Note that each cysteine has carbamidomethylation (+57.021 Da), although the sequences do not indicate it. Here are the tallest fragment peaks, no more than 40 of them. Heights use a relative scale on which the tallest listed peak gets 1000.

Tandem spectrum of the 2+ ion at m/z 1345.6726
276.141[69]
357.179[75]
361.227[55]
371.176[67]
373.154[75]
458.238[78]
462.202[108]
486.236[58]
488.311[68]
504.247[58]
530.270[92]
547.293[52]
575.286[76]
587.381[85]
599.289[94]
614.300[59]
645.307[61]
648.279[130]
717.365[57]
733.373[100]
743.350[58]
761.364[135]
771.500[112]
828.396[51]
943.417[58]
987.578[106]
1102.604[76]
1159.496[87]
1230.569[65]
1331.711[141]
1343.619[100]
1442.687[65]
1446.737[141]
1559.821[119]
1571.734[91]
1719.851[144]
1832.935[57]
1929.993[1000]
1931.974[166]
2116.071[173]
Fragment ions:
- y4, 488.311
- y5 +V, 587.381
- y7 +AI, 771.500
- y9 +TD, 987.578
- y10 +D, 1102.604
- y12 +TQ, 1331.711
- y13 +D, 1446.737
- y14 +L, 1559.821
- y15 +C, 1719.851
- y16 +L, 1832.935
- y17 +P, 1929.993
- y18 +W, 2116.071
- b5, 504.247
- b6 +A, 575.286
- b7 +W, 761.364
- b5-H2O, 486.236
- b7-H2O, 743.350
- b13-H2O, 1442.687
- b14-NH3, 1571.734
- a6, 547.293
- a7, 733.373
- internal-AGID, 357.179
- internal-PLC, 371.176
- internal-DAW, 373.154
- internal-PLCLD, 599.289
Putative peptide: FAGIDAWPLCLDTQDTDAIVEIVK - almost certain, 99%
Modified residues: only the fixed ones
Elemental formula: C121H188N28O39S
Monoisotopic mass: 2689.3309 Da
Precursor error: -0.1 ppm
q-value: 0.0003
From protein: NAD-dependent malic enzyme (SRIMR7_25460, A0ABY3Z5E4)
Protein's organism: Streptomyces rimosus
Neutral mass: 2689.331 Da
Order not shown by the fragments: F1-D5, T13-Q14, T16-D17, A18-I19, E21-K24

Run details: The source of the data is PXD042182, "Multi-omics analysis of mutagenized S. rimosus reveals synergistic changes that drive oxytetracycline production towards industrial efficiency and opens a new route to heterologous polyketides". Source organism: Streptomyces rimosus subsp. rimosus. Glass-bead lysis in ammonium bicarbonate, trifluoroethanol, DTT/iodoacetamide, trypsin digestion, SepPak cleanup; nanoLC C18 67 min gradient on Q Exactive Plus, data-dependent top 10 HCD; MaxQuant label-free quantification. Recorded for this sample: material: cells. Enzymatic digestion was performed using trypsin. Processing: isotope clusters collapsed and converted to charge 1; other peaks left as measured.